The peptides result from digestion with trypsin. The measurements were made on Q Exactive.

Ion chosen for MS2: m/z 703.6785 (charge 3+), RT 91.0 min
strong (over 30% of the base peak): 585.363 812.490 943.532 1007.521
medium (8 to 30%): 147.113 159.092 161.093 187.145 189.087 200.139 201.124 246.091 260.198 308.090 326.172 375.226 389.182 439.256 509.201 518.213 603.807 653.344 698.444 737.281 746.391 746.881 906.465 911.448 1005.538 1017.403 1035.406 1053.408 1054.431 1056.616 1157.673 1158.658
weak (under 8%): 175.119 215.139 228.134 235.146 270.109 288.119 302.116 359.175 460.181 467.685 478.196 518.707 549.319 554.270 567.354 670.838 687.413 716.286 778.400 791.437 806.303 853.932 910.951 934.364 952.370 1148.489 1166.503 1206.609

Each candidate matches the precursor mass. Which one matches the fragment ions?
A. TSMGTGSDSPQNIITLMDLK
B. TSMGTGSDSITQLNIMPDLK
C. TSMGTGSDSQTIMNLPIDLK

C; TSMGTGSDSQTIMNLPIDLK. Matched b and y ions per candidate: 6 for A, 8 for B and 14 for C.

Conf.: 99%
What each peak is:
| m/z | ion |
|---|---|
| 147.113 | y1 |
| 161.093 | a2 |
| 187.145 | internal TI-28 |
| 189.087 | b2 |
| 200.139 | internal NL-28 |
| 215.139 | internal TI |
| 228.134 | internal NL |
| 246.091 | internal MN |
| 260.198 | y2 |
| 302.116 | b3-18 |
| 326.172 | internal PID |
| 359.175 | internal IMN |
| 375.226 | y3 |
| 439.256 | internal LPID |
| 478.196 | b5 |
| 567.354 | y5-18 |
| 585.363 | y5 |
| 698.444 | y6 |
| 737.281 | b8 |
| 806.303 | b9-18 |
| 812.490 | y7 |
| 934.364 | b10-18 |
| 943.532 | y8 |
| 952.370 | b10 |
| 1035.406 | b11-18 |
| 1056.616 | y9 |
| 1148.489 | b12-18 |
| 1157.673 | y10 |
| 1166.503 | b12 |